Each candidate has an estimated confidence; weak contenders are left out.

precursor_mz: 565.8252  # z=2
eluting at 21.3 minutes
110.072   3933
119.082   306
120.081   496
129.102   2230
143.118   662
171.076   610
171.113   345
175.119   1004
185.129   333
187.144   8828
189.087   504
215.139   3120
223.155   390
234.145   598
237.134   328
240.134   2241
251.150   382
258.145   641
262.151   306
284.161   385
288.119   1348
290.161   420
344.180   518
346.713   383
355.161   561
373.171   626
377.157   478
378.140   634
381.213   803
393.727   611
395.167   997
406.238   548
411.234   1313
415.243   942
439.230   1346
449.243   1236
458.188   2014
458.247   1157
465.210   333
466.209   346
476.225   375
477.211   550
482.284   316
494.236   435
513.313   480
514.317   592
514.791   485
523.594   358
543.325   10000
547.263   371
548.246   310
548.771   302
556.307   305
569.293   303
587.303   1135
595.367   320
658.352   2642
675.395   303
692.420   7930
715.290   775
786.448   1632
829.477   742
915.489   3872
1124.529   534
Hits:
* STLHPILHGR (confidence 99%)
Elemental formula: C50H83N17O13; Monoisotopic mass: 1129.6356 Da; Precursor mass error: +0.2 ppm; Backbone bonds with an ion: 6 of 9; From protein: Protein transporter (A0A0F7SP10); Species: Phaffia rhodozyma; Observed mass: 1129.636 Da
Peaks accounted for: 175.12 -> y1 | 482.28 -> y4 | 595.37 -> y5 | 692.42 -> y6 | 346.71 -> y6(2+) | 829.48 -> y7 | 415.24 -> y7(2+) | 189.09 -> b2 | 439.23 -> b4 | 675.40 -> y6-NH3 | 171.08 -> b2-H2O | 284.16 -> b3-H2O | 411.23 -> a4 | 110.07 -> imm H

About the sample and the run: The origin of the sample is Phaffia rhodozyma. The sample: strain: CBS 6938; genotype: wild type; material: cells; time: 12 h culture; extract: K-ε-GG ubiquitin remnant peptide enrichment. Peptides were produced with trypsin as the protease. Run on Q Exactive HF-X, fragmented with HCD.